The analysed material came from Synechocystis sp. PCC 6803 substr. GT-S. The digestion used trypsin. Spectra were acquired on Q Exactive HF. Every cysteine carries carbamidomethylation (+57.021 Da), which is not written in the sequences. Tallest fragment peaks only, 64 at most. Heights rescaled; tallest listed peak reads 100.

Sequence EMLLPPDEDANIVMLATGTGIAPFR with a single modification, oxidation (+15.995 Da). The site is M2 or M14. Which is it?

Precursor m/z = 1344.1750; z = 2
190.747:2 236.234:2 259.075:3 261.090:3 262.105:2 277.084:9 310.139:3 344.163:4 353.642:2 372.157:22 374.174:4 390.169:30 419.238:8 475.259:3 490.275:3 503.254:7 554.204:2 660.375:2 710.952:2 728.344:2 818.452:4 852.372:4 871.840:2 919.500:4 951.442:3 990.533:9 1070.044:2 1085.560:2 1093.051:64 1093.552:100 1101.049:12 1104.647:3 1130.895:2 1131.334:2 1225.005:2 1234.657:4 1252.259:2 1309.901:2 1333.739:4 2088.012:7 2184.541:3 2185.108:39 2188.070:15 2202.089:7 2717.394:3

The peptide is EM(ox)LLPPDEDANIVMLATGTGIAPFR; the site is M2. b3 at 390.169, y21++ at 1093.051 and y21 at 2185.108 can be matched with the modification on M2, but not with it on M14.

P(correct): 0.99
Fragment ions: {"b2-H2O": 259.075, "b2": 277.084, "int PPD": 310.139, "b3-H2O": 372.157, "b3": 390.169, "y3": 419.238, "a4": 475.259, "y4": 490.275, "b4": 503.254, "int PPDED": 554.204, "y6": 660.375, "y8": 818.452, "y9": 919.500, "y10": 990.533, "y21++": 1093.051, "y21++ M+1": 1093.552, "y12": 1234.657, "y13": 1333.739, "y20": 2088.012, "y21": 2185.108}